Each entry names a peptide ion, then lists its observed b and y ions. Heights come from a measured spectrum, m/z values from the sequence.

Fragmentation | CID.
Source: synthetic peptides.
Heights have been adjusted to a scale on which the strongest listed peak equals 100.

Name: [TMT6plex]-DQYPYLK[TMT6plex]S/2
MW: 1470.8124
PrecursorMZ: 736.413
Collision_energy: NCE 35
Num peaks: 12
345.20 26 b1
463.31 14 y2
473.26 34 b2
576.39 10 y3
636.32 56 b3
683.89 100 b7^2+
739.46 1 y4
836.51 92 y5
896.44 10 b5
999.57 22 y6
1009.52 12 b6
1127.63 16 y7

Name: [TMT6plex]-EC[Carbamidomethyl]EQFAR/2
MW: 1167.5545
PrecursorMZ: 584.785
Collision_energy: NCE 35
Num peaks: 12
175.12 15 y1
246.16 5 y2
359.21 33 b1
393.22 8 y3
519.24 30 b2
521.28 77 y4
648.29 89 b3
650.33 12 y5
776.34 100 b4
810.36 51 y6
923.41 61 b5
994.45 67 b6

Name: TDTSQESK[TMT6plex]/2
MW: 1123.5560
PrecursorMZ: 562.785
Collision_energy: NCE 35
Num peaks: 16
217.08 7 b2
318.13 8 b3
360.71 4 y4^2+
376.28 37 y1
404.22 5 y5^2+
405.16 6 b4
454.75 39 y6^2+
463.31 100 y2
512.26 2 y7^2+
533.22 26 b5
592.35 66 y3
662.26 33 b6
720.41 23 y4
749.29 13 b7
807.44 19 y5
908.49 4 y6

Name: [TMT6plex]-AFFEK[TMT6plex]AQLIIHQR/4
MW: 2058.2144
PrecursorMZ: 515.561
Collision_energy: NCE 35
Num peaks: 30
175.12 4 y1
220.62 6 y3^2+
277.16 8 y4^2+
301.21 2 b1
303.18 7 y2
333.71 5 y5^2+
390.25 8 y6^2+
440.24 40 y3
445.95 10 y9^3+
448.28 14 b2
454.28 3 y7^2+
489.80 8 y8^2+
537.99 2 y11^3+
541.33 48 b5^2+
553.32 64 y4
576.84 35 b6^2+
586.36 8 b11^3+
587.01 3 y12^3+
595.34 9 b3
629.04 8 b12^3+
640.87 100 b7^2+
666.40 29 y5
668.42 4 y9^2+
697.42 86 b8^2+
724.39 3 b4
732.95 1 y10^2+
753.96 37 b9^2+
779.49 12 y6
810.50 8 b10^2+
907.55 2 y7